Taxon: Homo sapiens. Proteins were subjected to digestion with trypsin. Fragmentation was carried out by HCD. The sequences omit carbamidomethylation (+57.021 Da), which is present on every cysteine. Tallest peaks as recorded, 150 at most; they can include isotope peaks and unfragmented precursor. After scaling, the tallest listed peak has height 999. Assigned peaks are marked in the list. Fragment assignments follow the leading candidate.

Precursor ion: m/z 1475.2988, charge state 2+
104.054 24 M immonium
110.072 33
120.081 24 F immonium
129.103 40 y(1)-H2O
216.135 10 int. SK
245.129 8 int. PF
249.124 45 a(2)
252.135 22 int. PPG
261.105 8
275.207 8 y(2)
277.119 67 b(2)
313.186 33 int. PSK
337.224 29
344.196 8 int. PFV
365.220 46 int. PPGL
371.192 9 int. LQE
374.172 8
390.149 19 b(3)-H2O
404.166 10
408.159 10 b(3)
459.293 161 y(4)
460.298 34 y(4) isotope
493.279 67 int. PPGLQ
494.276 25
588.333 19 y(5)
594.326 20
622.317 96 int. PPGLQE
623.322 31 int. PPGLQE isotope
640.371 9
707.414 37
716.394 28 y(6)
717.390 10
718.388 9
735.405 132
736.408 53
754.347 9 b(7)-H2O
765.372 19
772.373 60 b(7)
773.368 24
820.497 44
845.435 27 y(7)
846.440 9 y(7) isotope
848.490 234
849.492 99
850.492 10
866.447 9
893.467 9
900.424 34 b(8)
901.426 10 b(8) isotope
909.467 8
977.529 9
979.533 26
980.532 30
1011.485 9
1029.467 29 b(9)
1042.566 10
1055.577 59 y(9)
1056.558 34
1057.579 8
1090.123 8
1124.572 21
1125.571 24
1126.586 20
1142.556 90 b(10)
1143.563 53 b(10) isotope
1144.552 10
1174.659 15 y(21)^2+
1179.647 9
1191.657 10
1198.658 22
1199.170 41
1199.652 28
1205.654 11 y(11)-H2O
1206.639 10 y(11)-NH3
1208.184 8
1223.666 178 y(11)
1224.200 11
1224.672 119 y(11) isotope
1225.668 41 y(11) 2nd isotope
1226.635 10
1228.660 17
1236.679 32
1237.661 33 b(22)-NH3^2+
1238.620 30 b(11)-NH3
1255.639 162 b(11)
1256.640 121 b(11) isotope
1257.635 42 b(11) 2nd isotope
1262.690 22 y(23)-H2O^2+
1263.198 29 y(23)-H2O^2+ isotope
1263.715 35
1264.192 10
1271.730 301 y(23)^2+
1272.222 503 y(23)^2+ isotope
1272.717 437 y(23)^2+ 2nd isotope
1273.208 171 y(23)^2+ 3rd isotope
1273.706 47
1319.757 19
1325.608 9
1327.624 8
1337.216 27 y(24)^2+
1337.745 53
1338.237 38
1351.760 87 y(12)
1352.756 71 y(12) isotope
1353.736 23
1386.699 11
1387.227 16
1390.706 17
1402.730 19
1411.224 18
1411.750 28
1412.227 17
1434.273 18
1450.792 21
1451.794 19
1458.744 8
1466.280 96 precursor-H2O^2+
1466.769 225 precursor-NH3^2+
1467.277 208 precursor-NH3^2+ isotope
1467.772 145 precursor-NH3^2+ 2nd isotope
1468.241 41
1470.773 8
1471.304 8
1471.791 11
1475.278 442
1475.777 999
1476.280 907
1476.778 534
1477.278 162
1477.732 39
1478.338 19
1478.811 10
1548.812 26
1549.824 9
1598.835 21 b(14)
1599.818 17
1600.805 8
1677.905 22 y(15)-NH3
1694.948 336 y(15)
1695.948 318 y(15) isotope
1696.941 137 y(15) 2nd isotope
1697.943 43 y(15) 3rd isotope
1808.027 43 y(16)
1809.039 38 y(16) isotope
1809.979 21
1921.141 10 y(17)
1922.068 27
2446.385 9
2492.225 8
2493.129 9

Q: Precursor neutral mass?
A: First m/z − 1.00728, then × 2: 2948.583 Da.

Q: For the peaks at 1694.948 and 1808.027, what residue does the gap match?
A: Observed 113.079, residue mass 113.084, matched to leucine or isoleucine (L/I).

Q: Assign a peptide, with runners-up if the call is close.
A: EFMPPGLQELIPFVKPAPIEQEPSKK
Match confidence: 98%

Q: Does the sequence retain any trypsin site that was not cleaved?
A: After K25; 1 in total.

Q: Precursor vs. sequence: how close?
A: The theoretical m/z is 1475.2934, which gives an error of +3.7 ppm.

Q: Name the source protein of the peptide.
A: Serine--tRNA ligase, cytoplasmic (SARS1, P49591), residues 458 to 483.

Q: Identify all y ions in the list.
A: y2, y4, y5, y6, y7, y9, y11, y12, y15, y16, y17, y21, y23 and y24.